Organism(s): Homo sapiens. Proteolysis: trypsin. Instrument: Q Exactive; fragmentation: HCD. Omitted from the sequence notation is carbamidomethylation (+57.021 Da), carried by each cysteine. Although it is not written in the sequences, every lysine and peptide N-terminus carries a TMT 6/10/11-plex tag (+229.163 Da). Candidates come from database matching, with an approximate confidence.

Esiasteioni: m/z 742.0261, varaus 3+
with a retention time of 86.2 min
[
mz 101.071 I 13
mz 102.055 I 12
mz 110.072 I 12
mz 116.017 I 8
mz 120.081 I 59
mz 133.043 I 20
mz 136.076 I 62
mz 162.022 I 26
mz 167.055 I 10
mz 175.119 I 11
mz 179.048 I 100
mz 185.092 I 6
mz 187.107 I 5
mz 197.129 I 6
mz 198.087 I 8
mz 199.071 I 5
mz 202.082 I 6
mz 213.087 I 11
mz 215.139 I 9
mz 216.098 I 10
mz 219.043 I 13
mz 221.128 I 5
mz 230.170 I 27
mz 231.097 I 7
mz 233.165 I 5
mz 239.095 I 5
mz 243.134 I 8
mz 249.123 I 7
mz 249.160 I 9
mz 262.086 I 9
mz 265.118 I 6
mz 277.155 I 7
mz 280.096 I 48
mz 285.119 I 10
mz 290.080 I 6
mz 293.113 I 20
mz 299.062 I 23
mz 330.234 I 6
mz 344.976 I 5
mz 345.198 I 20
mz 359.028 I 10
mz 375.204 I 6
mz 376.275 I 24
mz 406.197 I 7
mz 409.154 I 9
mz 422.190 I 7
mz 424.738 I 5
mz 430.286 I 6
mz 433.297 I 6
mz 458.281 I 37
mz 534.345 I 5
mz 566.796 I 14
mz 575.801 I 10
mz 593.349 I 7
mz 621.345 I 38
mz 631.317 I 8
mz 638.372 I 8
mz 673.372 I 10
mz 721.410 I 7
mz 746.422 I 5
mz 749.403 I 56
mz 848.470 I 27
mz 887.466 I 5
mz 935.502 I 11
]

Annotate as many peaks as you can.
101.071	imm. Q
102.055	imm. E
120.081	imm. F
133.043	imm. C(cam)
136.076	imm. Y
179.048	y1+
187.107	int VS
198.087	int NT-H2O
202.082	int SN
213.087	int TE-H2O
215.139	int EL-CO
216.098	int NT
221.128	int FT-CO
230.170	cleaved tag
231.097	int TE
243.134	int EL
249.123	int FT
249.160	int LY-CO
262.086	y2-H2O+
265.118	int YE-CO
277.155	int LY
280.096	y2+
293.113	int YE
345.198	b1+
406.197	int ELY
409.154	y3-H2O+
430.286	a2+
458.281	b2+
593.349	a3+
621.345	b3+
721.410	a4+
749.403	b4+
848.470	b5+
935.502	b6+

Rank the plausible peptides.
DLYQVSNTELYEIFTC (very strong)

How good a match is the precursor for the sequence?
The calculated m/z equals 742.0276; accordingly, the error equals -2.0 ppm.

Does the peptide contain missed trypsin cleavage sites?
None.

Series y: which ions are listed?
y1 and y2.